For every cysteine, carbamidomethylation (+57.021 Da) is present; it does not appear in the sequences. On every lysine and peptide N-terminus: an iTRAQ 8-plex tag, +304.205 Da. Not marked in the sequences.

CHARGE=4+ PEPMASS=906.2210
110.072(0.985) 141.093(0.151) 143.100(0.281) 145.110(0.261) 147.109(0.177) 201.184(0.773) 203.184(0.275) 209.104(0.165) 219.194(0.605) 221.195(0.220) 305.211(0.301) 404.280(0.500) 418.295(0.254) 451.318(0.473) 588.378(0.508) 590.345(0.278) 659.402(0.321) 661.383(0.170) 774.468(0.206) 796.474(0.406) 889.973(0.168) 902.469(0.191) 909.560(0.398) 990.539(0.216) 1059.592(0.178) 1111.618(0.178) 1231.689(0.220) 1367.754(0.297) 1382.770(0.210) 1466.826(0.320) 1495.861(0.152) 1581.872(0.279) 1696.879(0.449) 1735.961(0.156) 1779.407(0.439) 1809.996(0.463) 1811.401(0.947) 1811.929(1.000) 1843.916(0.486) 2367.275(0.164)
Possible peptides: {"VADALTN(deam)AVAHVDDM(ox)PNALSALSDLHAHK": "80%", "VADALTNAVAHVDDM(ox)PN(deam)ALSALSDLHAHK": "15%"}
Too few site-determining ions to place the modification firmly.
Species: Homo sapiens
Measured neutral mass: 3620.855 Da
Peak assignments, assuming the first:
| m/z | ion |
|---|---|
| 110.072 | imm. H |
| 588.378 | y2 |
| 404.280 | b1 |
| 451.318 | y1 |
| 796.474 | y4 |
| 909.560 | y5 |
| 305.211 | cleaved tag |
| 590.345 | b3 |
| 1231.689 | b10 |
| 990.539 | b7 |
| 1382.770 | y10 |
| 774.468 | b5 |
| 1111.618 | y7 |
| 661.383 | b4 |
| 1495.861 | y11 |

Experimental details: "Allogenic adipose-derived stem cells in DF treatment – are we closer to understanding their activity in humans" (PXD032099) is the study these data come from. Derived from Homo sapiens. Sample details: material: wound scraping; clinical group: neuropathic diabetic foot ulcer. Proteolysis was carried out with trypsin. MS instrument: Q Exactive. Peaks come from MaxQuant's processed lists, in which most multiply charged fragments are given as 1+.